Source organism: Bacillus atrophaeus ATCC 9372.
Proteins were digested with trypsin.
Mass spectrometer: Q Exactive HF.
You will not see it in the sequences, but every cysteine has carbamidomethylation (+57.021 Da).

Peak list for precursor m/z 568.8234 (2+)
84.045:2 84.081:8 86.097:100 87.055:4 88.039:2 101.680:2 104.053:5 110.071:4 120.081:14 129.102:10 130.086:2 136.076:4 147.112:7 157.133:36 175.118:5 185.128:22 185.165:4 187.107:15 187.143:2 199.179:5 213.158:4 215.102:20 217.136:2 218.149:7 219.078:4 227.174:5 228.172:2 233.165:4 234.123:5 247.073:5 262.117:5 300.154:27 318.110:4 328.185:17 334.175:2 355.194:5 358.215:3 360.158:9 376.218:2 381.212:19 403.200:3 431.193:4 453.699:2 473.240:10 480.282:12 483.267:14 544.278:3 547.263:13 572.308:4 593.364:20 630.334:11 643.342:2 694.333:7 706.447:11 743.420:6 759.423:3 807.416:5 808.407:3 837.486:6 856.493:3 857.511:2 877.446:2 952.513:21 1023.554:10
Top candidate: LADMIIVYAK
Match probability: 0.99
PTMs: none
Monoisotopic mass: 1135.6311 Da
Precursor mass error: +1.0 ppm
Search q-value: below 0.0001
Source protein: Uroporphyrinogen decarboxylase (hemE, A0ABM5LUQ1)
Taxon: Bacillus atrophaeus
Measured neutral mass: 1135.632 Da
Fragment annotation: 147.112 [y_1], 218.149 [y_2], 381.212 [y_3], 480.282 [y_4], 593.364 [y_5], 706.447 [y_6], 837.486 [y_7], 952.513 [y_8], 1023.554 [y_9], 185.128 [b_2], 300.154 [b_3], 431.193 [b_4], 544.278 [b_5], 129.102 [y_1-H2O], 130.086 [y_1-NH3], 157.133 [a_2], 403.200 [a_4], 185.165 [IV-CO internal], 199.179 [II-CO internal], 213.158 [IV internal], 219.078 [DM-CO internal], 227.174 [II internal], 247.073 [DM internal], 318.110 [ADM internal], 334.175 [VYA internal], 358.215 [MII internal], 360.158 [DMI internal], 473.240 [DMII internal], 84.081 [immonium K-NH3], 86.097 [immonium L/I], 88.039 [immonium D], 104.053 [immonium M], 136.076 [immonium Y]